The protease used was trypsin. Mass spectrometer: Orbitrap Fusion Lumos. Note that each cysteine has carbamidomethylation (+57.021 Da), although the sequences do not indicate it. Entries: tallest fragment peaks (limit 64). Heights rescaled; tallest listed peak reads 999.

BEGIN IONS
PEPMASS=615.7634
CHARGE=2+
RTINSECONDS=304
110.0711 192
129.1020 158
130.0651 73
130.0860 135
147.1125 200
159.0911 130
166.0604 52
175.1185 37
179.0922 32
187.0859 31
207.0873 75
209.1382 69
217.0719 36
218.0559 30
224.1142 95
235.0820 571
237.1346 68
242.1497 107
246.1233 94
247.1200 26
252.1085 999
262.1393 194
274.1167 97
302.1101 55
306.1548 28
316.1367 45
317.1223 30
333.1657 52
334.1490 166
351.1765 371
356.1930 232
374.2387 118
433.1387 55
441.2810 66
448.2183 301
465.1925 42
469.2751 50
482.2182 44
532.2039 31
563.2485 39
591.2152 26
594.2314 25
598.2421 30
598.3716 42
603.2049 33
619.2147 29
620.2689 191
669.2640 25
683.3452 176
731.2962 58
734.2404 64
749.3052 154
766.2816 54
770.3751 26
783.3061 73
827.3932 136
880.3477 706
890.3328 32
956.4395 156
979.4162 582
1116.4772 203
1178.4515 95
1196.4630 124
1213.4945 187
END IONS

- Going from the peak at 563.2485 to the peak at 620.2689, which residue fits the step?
  The gap amounts to 57.0204; the matching residue is glycine (G) at residue mass 57.0215.

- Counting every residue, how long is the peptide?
  A total of 10 residues.

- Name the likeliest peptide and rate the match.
  NHVMEGDWDK
Match probability: 99%
Runners-up: nothing close

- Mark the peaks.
  110.0711 = immonium H | 129.1020 = y1-H2O | 130.0860 = y1-NH3 | 147.1125 = y1 | 159.0911 = immonium W | 209.1382 = int. HV-CO | 224.1142 = a2 | 235.0820 = b2-NH3 | 237.1346 = int. HV | 252.1085 = b2 | 262.1393 = y2 | 274.1167 = int. DW-CO | 302.1101 = int. DW | 333.1657 = b3-H2O | 334.1490 = b3-NH3 | 351.1765 = b3 | 433.1387 = int. MEGD | 448.2183 = y3 | 465.1925 = b4-NH3 | 482.2182 = b4 | 563.2485 = y4 | 594.2314 = b5-NH3 | 620.2689 = y5 | 731.2962 = y6-H2O | 749.3052 = y6 | 766.2816 = b7-NH3 | 783.3061 = b7 | 880.3477 = y7 | 979.4162 = y8 | 1116.4772 = y9

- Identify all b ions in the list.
  b2, b3, b4 and b7.

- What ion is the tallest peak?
  The m/z 252.1085 peak is b2, meaning the first 2 residues (NH), charge 1+.

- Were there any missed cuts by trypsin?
  None present.

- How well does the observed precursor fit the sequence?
  m/z (calc) = 615.7640; error = -1.0 ppm.